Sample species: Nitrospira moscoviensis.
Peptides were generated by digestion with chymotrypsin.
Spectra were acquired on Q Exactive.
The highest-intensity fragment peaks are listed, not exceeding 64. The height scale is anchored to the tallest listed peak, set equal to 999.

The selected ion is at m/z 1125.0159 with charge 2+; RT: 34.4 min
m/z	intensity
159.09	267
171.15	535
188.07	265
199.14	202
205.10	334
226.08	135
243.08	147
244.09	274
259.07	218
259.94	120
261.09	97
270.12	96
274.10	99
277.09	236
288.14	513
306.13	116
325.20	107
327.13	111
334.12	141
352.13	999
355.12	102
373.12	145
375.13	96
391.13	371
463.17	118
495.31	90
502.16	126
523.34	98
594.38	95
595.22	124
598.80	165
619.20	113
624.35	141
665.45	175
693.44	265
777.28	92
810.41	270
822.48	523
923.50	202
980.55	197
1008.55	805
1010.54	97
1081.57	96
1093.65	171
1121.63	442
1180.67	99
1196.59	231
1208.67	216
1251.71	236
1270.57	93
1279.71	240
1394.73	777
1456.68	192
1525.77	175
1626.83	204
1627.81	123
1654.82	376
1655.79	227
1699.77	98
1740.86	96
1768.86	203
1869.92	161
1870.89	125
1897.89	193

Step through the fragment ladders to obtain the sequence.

The precursor at m/z 1125.0159 with charge 2+ has a neutral mass of 2248.017 Da.

y series, read from the C-terminus, beginning at water plus a proton (19.018):
y1 205.10: +186.08 = W
y2 352.13: +147.03 = M(+15.99)
y4 595.22: +243.09 = possibly D + Q, or E + N, or G + W (order not shown)
Remaining mass between the last y ion and MH+: 1653.80 = a gap, not read here

b ions, from the N-terminus, starting at a proton (1.007):
b2 199.14: +198.13 = a mass that would fit V + V
b 523.34: +324.20 = a gap, not read here
b 594.38: +71.04 = A
b 693.44: +99.06 = V
b 822.48: +129.04 = E
b 1008.55: +186.07 = possibly W, or A + D, or E + G (order not shown)
b 1121.63: +113.08 = L/I
b 1208.67: +87.04 = S
b 1279.71: +71.04 = A
b 1394.73: +115.02 = D
b 1525.77: +131.04 = M
b 1654.82: +129.05 = E
b 1768.86: +114.04 = N
b 1897.89: +129.03 = E
Last b -> MH+ - H2O (whole peptide): 333.12 = possibly M(+15.99) + W (order not shown)

So far the sequence reads {198.13}{324.20}AVE{186.07}LSADMENEM[+15.9949]W, with masses in place of the unread parts. Leu and Ile weigh the same, so both are written L.

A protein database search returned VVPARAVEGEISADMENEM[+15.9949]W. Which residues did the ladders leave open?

Gap 198.13 -> VV (198.137)
Gap 324.20 -> PAR (324.191)
Gap 186.07 -> GE (186.064)
Whole peptide: calculated 2248.014 Da, measured 2248.017.

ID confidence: firm, 99%
Assigned peaks:
mz,ion
159.09,imm W
171.15,a2
199.14,b2
205.10,y1
226.08,int EN-H2O
244.09,int EN
259.07,int EM[+15.9949]-H2O
261.09,int ME
274.10,int SAD
277.09,int EM[+15.9949]
288.14,y2-CH4SO
325.20,int PAR
334.12,y2-H2O
352.13,y2
375.13,int MEN
391.13,int NEM[+15.9949]
463.17,y3-H2O
495.31,int PARAV
523.34,b5
594.38,b6
595.22,y4
665.45,a7
693.44,b7
822.48,b8
980.55,a10
1008.55,b10
1121.63,b11
1180.67,a12
1208.67,b12
1251.71,a13
1279.71,b13
1394.73,b14
1525.77,b15
1654.82,b16
1740.86,a17
1768.86,b17
1869.92,a18
1897.89,b18